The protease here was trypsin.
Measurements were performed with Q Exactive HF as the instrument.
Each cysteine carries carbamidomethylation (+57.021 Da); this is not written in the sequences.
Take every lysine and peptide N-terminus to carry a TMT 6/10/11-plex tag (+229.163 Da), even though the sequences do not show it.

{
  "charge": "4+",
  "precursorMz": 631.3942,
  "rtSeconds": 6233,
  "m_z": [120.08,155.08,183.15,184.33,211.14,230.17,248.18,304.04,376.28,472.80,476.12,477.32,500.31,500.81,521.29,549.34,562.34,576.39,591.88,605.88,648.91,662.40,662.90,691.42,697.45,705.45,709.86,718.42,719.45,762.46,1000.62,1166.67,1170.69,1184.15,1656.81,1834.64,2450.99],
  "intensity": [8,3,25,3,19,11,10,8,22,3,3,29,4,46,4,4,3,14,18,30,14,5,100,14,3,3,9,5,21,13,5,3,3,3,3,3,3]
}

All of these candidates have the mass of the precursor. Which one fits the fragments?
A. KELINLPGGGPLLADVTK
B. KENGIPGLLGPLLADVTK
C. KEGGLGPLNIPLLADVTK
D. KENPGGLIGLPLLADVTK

(C)
Counting the matched b and y ions gives 6 for A, 9 for B, 11 for C and 7 for D.

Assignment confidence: 99%
Matched peaks: 155.08 internal GP; 183.15 internal PL-CO; 211.14 internal PL; 230.17 tag ion; 376.28 y(1); 477.32 y(2); 500.81 b(6)^2; 549.34 b(7)^2; 576.39 y(3); 605.88 b(8)^2; 662.90 b(9)^2; 691.42 y(4); 719.45 b(10)^2; 762.46 y(5); 1000.62 b(6)